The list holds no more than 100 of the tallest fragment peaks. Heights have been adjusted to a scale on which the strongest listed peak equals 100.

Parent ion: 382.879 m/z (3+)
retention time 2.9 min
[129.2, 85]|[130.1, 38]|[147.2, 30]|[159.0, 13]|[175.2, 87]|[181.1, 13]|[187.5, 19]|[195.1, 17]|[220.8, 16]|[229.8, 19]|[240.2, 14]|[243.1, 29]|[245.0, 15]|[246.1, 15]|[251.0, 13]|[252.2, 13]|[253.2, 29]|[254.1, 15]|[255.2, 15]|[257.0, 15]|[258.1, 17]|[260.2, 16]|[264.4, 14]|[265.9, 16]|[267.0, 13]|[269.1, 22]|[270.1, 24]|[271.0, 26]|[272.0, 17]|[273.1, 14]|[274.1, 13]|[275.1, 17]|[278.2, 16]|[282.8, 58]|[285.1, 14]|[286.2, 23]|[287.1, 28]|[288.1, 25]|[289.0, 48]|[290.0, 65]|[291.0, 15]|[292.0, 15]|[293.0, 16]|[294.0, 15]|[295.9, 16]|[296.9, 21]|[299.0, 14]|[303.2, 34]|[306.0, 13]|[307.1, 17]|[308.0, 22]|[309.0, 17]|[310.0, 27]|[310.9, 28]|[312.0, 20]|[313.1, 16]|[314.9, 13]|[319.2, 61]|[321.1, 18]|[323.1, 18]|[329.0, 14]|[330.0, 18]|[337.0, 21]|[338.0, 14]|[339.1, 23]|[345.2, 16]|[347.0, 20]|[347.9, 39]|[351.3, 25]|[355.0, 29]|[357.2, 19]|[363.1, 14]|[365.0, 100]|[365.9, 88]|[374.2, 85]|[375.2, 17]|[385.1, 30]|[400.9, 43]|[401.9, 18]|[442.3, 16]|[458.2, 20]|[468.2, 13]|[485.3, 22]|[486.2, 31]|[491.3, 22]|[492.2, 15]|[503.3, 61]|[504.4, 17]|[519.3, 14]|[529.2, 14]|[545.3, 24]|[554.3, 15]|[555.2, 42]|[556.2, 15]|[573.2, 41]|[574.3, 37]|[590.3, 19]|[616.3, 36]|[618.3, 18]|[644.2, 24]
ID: LRDTSAEAKR (confidence 0.99)
Modifications: none
Chemical formula: C46H83N17O17
Share of listed intensity explained: 18%
Bond coverage: 7 of 9
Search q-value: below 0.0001
From protein: Galactose-proton symporter (galP, P0AEP1)
Location: 214-223
Residues whose order the peaks leave open: L1-R2, D3-T4
Interpreted peaks: y1 at 175.2, y2 at 303.2, y3 at 374.2, y4 at 503.3, b2 at 270.1, b4 at 486.2, b5 at 573.2, b6 at 644.2, b4-H2O at 468.2, b2-H2O or y4++ at 252.2, a3 or y3-NH3 at 357.2, y3 isotope at 375.2, y4 isotope at 504.4

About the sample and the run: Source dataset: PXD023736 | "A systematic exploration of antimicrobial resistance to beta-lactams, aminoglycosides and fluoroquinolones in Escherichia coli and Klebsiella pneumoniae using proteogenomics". The sample was taken from Escherichia coli. Clinical Escherichia coli and Klebsiella pneumoniae isolates were profiled by whole genome sequencing, broth microdilution susceptibility testing and shotgun proteomics to see which antimicrobial resistance proteins can be detected by LC-MS/MS and explain resistance to beta-lactams, aminoglycosides and fluoroquinolones. Protein abundances, including porins, were compared between resistant and susceptible isolates. Recorded for this sample: material: cell pellet; medium: Mueller-Hinton II broth; time: overnight culture. The protease here was trypsin. Instrument used: Orbitrap Fusion Lumos. Fragmentation used: HCD. The fragment scans are low resolution (about ±0.5 m/z).